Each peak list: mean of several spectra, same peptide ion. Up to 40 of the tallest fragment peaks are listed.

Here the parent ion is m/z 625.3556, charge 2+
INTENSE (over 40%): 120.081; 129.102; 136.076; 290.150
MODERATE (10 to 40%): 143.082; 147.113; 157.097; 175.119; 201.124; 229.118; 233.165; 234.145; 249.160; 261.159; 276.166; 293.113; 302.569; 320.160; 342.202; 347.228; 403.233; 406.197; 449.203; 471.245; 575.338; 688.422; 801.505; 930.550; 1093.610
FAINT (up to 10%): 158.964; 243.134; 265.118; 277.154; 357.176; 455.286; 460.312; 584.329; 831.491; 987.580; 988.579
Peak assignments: 147.113 y1 +K; 234.145 y2 +S; 347.228 y3 +I; 460.312 y4 +I; 575.338 y5 +D; 688.422 y6 +I; 801.505 y7 +I; 930.550 y8 +E; 1093.610 y9 +Y; 157.097 b1 +(+43.01)-L; 320.160 b2 +Y; 449.203 b3 +E; 129.102 a1; 201.124 internal IS; 229.118 internal ID; 243.134 internal EI; 265.118 internal YE-CO; 293.113 internal YE; 342.202 internal IID; 406.197 internal YEI; 455.286 internal IIDI; 471.245 internal EIID; 136.076 Y immonium
Proposed sequence: (+43.01)-LYEIIDIISK (confident, 99%)
Modified residues: carbamylation on the N-terminus
Share of listed intensity explained: 62%
Backbone bonds with an ion: 9 of 9
Stretches of unproven order: none

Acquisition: Source organism: Escherichia coli. Fragmentation was carried out by HCD.